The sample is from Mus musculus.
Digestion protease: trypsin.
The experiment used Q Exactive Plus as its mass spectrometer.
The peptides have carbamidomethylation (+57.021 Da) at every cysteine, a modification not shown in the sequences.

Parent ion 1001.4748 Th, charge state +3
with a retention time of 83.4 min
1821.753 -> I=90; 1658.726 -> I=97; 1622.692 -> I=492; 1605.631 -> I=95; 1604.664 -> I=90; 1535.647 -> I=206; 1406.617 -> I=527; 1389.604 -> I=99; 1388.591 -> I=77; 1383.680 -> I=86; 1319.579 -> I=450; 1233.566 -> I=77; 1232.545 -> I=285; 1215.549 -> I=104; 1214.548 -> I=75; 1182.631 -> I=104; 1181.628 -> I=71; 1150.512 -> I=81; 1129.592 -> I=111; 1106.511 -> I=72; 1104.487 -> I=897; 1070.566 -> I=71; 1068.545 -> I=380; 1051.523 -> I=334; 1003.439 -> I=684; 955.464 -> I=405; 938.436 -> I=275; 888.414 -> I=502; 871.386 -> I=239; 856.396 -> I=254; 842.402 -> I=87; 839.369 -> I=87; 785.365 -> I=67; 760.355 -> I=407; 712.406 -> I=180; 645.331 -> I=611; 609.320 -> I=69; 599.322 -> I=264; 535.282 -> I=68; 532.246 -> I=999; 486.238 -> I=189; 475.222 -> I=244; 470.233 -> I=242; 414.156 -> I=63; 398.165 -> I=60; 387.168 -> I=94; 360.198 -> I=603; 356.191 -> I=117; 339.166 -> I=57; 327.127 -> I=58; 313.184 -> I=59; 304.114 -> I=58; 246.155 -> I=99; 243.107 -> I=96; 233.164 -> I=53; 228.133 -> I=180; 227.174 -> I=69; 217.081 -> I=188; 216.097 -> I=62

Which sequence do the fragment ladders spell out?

Precursor: m/z 1001.4748; charge: 3+; neutral mass: 3001.403 Da.

Reading from the C-terminal end, the y series starts at water plus a proton (19.018):
y2 246.155: +227.137 = perhaps A + R, or L/I + N, or Q + V (order unknown)
y3 360.198: +114.043 = N
y4 475.222: +115.024 = D
y5 532.246: +57.024 = G
y6 645.331: +113.085 = L/I
y7 760.355: +115.024 = D
y8 888.414: +128.059 = Q
y9 1003.439: +115.025 = D
y10 1104.487: +101.048 = T
y11 1232.545: +128.058 = Q
y12 1319.579: +87.034 = S
y13 1406.617: +87.038 = S
y14 1535.647: +129.030 = E
y15 1622.692: +87.045 = S
From the end of the y ladder to the whole peptide (MH+): 1379.72 = a stretch of undetermined residues

b series, N-terminal residue first, counted from a proton (1.007):
b2 228.133: +227.126 = perhaps A + R, or L/I + N, or Q + V (order unknown)
b3 356.191: +128.058 = Q
b4 470.233: +114.042 = N
b? 785.365: +315.132 = perhaps E + W (order unknown)
b? 856.396: +71.031 = A
b? 955.464: +99.068 = V
b? 1068.545: +113.081 = L/I
b? 1181.628: +113.083 = L/I

Between the cleavages of b 1181.628 and y 1622.692, by the precursor mass: 199.10 = perhaps A + Q (order unknown)

What the steps support is (227.126 Da)QN(315.132 Da)AVLL(199.10 Da)SESSQTDQDLGDN(227.137 Da); they leave the rest open. Leu and Ile weigh the same, so both are written L.

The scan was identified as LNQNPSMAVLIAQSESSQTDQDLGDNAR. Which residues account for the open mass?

LN weighs 227.127, for the gap of 227.126.
PSM weighs 315.125, for the gap of 315.132.
AQ weighs 199.096, for the gap of 199.10.
AR weighs 227.138, for the gap of 227.137.
Calculated mass 3001.405 Da; observed 3001.403 Da.

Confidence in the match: confident, 99%
Assigned peaks: 246.155 (y2); 360.198 (y3); 475.222 (y4); 532.246 (y5); 645.331 (y6); 760.355 (y7); 888.414 (y8); 1003.439 (y9); 1104.487 (y10); 1232.545 (y11); 1319.579 (y12); 1406.617 (y13); 1535.647 (y14); 1622.692 (y15); 228.133 (b2); 356.191 (b3); 470.233 (b4); 785.365 (b7); 856.396 (b8); 955.464 (b9); 1068.545 (b10); 1181.628 (b11); 871.386 (y8-NH3); 1214.548 (y11-H2O); 1388.591 (y13-H2O); 1604.664 (y15-H2O); 339.166 (b3-NH3); 839.369 (b8-NH3); 938.436 (b9-NH3); 1051.523 (b10-NH3); 216.097 (internal QS); 217.081 (internal SE); 227.174 (internal LI); 243.107 (internal NQ); 304.114 (internal SES); 313.184 (internal IAQ); 387.168 (internal PSMA); 486.238 (internal PSMAV); 599.322 (internal PSMAVL); 1215.549 (y11-H2O M+1); 1389.604 (y13-H2O M+1)